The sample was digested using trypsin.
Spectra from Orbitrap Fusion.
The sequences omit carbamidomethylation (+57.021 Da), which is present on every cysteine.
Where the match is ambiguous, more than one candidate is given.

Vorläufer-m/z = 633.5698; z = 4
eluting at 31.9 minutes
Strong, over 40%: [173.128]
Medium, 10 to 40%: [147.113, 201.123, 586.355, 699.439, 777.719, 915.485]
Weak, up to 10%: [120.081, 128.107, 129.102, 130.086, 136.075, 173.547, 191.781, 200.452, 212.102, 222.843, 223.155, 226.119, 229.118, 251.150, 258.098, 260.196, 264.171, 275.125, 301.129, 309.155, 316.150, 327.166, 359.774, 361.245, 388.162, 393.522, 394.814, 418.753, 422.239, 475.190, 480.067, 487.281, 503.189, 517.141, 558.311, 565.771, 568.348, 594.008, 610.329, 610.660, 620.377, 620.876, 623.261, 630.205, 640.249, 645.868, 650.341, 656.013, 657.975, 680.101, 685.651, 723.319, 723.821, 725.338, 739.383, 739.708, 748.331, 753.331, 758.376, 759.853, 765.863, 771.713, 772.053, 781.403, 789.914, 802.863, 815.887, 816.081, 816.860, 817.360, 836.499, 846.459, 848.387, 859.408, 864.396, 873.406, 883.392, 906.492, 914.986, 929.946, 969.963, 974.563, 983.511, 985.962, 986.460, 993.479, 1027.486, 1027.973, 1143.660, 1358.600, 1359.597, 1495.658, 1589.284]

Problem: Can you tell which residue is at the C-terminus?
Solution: Lysine, symbol K.

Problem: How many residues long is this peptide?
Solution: Residue count: 21.

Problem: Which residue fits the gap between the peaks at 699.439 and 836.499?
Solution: The residue matching the gap of 137.060 is histidine (H), residue mass 137.059.

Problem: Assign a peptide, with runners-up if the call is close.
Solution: SLDSYHHLQCFGIHHLPQTIK, probability 0.99

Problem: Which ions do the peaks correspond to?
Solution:
120.08,immonium F
129.10,y1-H2O
130.09,y1-NH3
136.08,immonium Y
147.11,y1
173.13,a2
201.12,b2
223.16,internal-HL-CO
226.12,internal-PQ
229.12,internal-LD
251.15,internal-HL
260.20,y2
275.13,internal-HH
301.13,internal-YH
309.16,internal-PQT-H2O
316.15,b3
327.17,internal-PQT
361.25,y3
388.16,internal-SYH
418.75,y7++
487.28,y8++
503.19,internal-DSYH
568.35,y5-H2O
586.36,y5
610.33,y15+++
610.66,y15+++ isotope
645.87,y11++
656.01,y16+++
699.44,y6
723.32,b12++
739.38,y18+++
777.72,y19+++
781.40,y13-NH3++
789.91,y13++
836.50,y7
846.46,y14++
848.39,b14++
914.99,y15++
915.49,y15++ isotope
983.51,y16++
1143.66,y10

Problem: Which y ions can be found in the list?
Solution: y1, y2, y3, y5, y6, y7, y8, y10, y11, y13, y14, y15, y16, y18 and y19.

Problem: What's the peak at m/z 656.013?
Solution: m/z 656.013 is assigned as y16+++, that is, the last 16 residues (HHLQCFGIHHLPQTIK), charge 3+.

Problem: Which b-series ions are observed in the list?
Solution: b2, b3, b12 and b14.

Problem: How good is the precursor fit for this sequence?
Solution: Expected m/z 633.5708; deviation -1.5 ppm.